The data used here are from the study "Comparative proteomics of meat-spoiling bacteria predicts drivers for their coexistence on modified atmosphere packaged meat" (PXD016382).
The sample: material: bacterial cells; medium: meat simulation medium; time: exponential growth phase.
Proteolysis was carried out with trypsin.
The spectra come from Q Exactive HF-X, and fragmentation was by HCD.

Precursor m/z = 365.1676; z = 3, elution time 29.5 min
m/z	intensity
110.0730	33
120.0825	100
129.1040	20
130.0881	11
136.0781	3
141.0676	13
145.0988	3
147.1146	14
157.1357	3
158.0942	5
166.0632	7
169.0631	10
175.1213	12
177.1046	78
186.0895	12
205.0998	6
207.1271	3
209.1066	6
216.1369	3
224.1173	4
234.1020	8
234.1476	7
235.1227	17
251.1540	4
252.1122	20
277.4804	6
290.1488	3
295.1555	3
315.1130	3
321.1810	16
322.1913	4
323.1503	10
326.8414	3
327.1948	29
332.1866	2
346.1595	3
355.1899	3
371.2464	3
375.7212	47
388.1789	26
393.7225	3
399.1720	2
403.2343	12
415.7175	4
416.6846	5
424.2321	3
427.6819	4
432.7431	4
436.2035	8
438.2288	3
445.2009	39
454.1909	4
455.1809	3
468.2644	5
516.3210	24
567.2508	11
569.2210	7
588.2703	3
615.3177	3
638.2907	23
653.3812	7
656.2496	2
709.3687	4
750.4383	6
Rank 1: GFGGHAMDSSK
Probability: 99%
Modified residues: none | Theoretical neutral mass: 1092.4658 Da | Error: +13.8 ppm | Explained intensity: 57% | Backbone bonds with an ion: 8 of 10 | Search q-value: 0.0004 | Protein's organism: Leuconostoc gelidum | Specificity: one end was not made by the enzyme | Order not fixed by the main ion series: M7-D8
What each peak is:
| m/z | ion |
|---|---|
| 147.11 | y1 |
| 234.15 | y2 |
| 321.18 | y3 |
| 567.25 | y5 |
| 638.29 | y6 |
| 388.18 | y7++ |
| 445.20 | y9++ |
| 346.16 | y10+++ |
| 205.10 | b2 |
| 129.10 | y1-H2O |
| 130.09 | y1-NH3 |
| 216.14 | y2-H2O |
| 177.10 | a2 |
| 209.11 | internal HA |
| 252.11 | internal GGH |
| 323.15 | internal GGHA |
| 110.07 | Imm-H |
| 120.08 | Imm-F |